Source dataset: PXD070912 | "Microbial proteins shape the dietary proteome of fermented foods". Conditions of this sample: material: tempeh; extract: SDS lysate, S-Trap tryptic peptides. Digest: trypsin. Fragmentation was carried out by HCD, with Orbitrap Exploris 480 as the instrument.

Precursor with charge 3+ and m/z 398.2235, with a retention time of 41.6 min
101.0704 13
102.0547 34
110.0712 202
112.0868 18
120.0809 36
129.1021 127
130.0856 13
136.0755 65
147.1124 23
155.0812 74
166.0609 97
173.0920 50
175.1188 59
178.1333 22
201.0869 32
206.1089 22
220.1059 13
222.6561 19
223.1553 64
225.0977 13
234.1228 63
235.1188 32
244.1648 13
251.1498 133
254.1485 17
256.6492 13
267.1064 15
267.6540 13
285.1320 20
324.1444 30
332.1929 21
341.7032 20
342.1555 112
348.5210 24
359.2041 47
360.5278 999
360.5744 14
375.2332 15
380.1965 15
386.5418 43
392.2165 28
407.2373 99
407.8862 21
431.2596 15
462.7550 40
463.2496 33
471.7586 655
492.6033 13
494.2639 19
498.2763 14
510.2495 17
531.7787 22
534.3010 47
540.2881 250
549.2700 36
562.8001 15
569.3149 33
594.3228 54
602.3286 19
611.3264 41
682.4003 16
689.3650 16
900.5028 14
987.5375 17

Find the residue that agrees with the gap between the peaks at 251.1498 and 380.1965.
The match is glutamate (E): gap 129.0467, residue mass 129.0426.

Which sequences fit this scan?
LHENIARPSR
Conf.: 99%
Alternative assignments: none

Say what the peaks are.
175.12 -> y(1); 359.20 -> y(3); 407.24 -> y(7)^2+; 471.76 -> y(8)^2+; 540.29 -> y(9)^2+; 360.53 -> y(9)^3+; 251.15 -> b(2); 380.20 -> b(3); 498.28 -> y(4)-17; 569.31 -> y(5)-17; 682.40 -> y(6)-17; 341.70 -> y(6)-17^2+; 462.76 -> y(8)-18^2+; 463.25 -> y(8)-17^2+; 531.78 -> y(9)-17^2+; 223.16 -> a(2); 392.22 -> precursor-18^3+; 267.11 -> internal HE; 102.05 -> imm(E); 110.07 -> imm(H); 112.09 -> imm(R-17)
Apparently also in the isolation window: HFGPAPGVPHSHTKPYVR/5 at m/z 397.61, with 285.13 -> b(2); 342.16 -> b(3); 534.30 -> y(4); 900.50 -> y(7); 987.54 -> y(8)